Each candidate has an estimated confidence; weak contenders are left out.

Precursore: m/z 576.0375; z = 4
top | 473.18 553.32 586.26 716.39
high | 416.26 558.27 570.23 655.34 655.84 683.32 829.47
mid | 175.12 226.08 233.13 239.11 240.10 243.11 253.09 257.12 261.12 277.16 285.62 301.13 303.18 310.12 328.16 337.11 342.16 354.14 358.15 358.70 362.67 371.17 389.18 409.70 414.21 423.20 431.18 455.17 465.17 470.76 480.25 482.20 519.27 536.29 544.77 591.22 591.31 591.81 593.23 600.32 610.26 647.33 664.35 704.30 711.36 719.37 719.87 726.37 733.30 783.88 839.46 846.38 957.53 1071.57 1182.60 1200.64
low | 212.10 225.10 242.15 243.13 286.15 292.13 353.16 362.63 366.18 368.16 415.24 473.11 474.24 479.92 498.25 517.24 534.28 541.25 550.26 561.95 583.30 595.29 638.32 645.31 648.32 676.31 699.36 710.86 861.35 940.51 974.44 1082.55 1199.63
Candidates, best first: {"YGHDIPYQQQNQIYHLQR": 0.99}
Elemental formula: C103H149N31O30
Precursor mass error: +5.3 ppm
Backbone bonds with an ion: 15 of 17
Protein match: Uncharacterized protein (DDB_G0294587, Q1ZXP2)
Position in protein: 304-321
Species: Dictyostelium discoideum
Assigned peaks: 175.12: y1; 225.10: int. HD-CO; 233.13: int. PY-CO; 242.15: int. QI; 243.11: int. QN; 253.09: int. HD; 257.12: int. QQ; 261.12: int. PY; 277.16: y4^2; 286.15: y2-NH3; 292.13: int. YQ; 301.13: int. YH; 303.18: y2; 310.12: int. GHD; 342.16: b6^2; 358.15: b3; 358.70: y5^2; 366.18: int. HDI; 371.17: int. QQN; 389.18: int. PYQ; 414.21: int. IYH; 415.24: y6^2; 416.26: y3; 423.20: int. GHDI; 455.17: b4-H2O; 470.76: y7-NH3^2; 473.18: b4; 517.24: int. PYQQ; 536.29: y8^2; 553.32: y4; 558.27: a5; 586.26: b5; 591.81: y9-NH3^2; 600.32: y9^2; 655.84: y10-NH3^2; 664.35: y10^2; 683.32: b6; 699.36: y5-NH3; 716.39: y5; 719.87: y11-NH3^2; 829.47: y6; 846.38: b7; 940.51: y7-NH3; 957.53: y7; 974.44: b8; 1071.57: y8; 1182.60: y9-NH3; 1199.63: y9

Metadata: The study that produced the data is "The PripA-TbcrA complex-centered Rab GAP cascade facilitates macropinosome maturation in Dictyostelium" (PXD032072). The analysed material came from Dictyostelium discoideum. The protease used was trypsin. Acquisition details: instrument Q Exactive, fragmentation HCD.